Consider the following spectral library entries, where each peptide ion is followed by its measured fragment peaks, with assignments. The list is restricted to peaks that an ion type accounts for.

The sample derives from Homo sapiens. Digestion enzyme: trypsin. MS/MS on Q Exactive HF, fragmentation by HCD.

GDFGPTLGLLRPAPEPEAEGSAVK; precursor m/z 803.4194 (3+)
120.081  100.00 [imm F]
129.102  24.59 [y1-H2O+]
130.087  10.80 [y1-NH3+]
147.113  30.92 [y1+]
173.056  6.64 [b2+]
246.182  9.92 [y2+]
256.130  8.60 [internal GPT]
258.109  5.91 [internal AEG]
284.197  5.67 [internal LGL]
302.115  5.86 [b3-H2O+]
320.125  5.68 [b3+]
377.146  7.01 [b4+]
444.229  7.54 [y9++]
461.272  7.79 [y5+]
575.255  10.90 [b6+]
661.356  5.50 [y7+]
688.336  6.56 [b7+]
775.911  6.50 [y15++]
832.455  10.66 [y16++]
860.966  67.39 [y17++]
887.445  17.94 [y9+]
917.507  26.84 [y18++]
968.035  14.42 [y19++]
1016.561  26.39 [y20++]
1045.072  20.76 [y21++]
1113.540  7.17 [y11+]
1281.632  8.46 [y13+]
Probability correct: 0.99

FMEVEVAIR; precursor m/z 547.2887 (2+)
120.081  100.00 [imm F]
158.093  4.84 [y1-NH3+]
175.119  32.67 [y1+]
251.121  36.11 [a2+]
271.177  4.96 [y2-NH3+]
279.116  12.25 [b2+]
288.203  10.07 [y2+]
294.181  7.89 [y5++]
358.162  4.48 [internal EVE]
359.241  5.97 [y3+]
408.160  4.32 [b3+]
458.307  10.56 [y4+]
587.352  16.14 [y5+]
686.418  19.03 [y6+]
797.450  7.17 [y7-H2O+]
815.461  38.23 [y7+]
946.511  7.95 [y8+]
Probability correct: 0.99

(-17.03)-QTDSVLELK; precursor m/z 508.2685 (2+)
129.102  84.58 [y1-H2O+]
130.086  65.42 [y1-NH3+]
147.113  100.00 [y1+]
185.092  19.35 [a2+]
195.076  16.87 [b2-H2O+]
213.087  14.89 [b2+]
242.186  7.39 [y2-H2O+]
260.197  52.57 [y2+]
371.229  10.35 [y3-H2O+]
389.239  10.60 [y3+]
397.135  20.77 [b4-H2O+]
415.146  12.79 [b4+]
496.203  9.85 [b5-H2O+]
502.323  35.36 [y4+]
601.397  23.14 [y5+]
688.423  9.55 [y6+]
Probability correct: 0.99

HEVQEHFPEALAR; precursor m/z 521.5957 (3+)
120.081  59.03 [imm F]
158.092  6.26 [y1-NH3+]
175.119  34.45 [y1+]
239.116  6.52 [a2+]
249.099  5.98 [b2-H2O+]
267.109  25.34 [b2+]
298.140  7.68 [internal PEA]
328.690  13.26 [y6++]
359.240  8.42 [y3+]
366.177  5.05 [b3+]
380.672  42.46 [b6++]
430.277  16.03 [y4+]
466.240  4.57 [a4+]
494.235  8.67 [b4+]
559.320  10.59 [y5+]
595.279  5.62 [a5+]
623.277  34.77 [b5+]
656.372  100.00 [y6+]
732.343  7.15 [a6+]
760.337  11.83 [b6+]
803.442  17.08 [y7+]
940.501  4.05 [y8+]
Probability correct: 0.99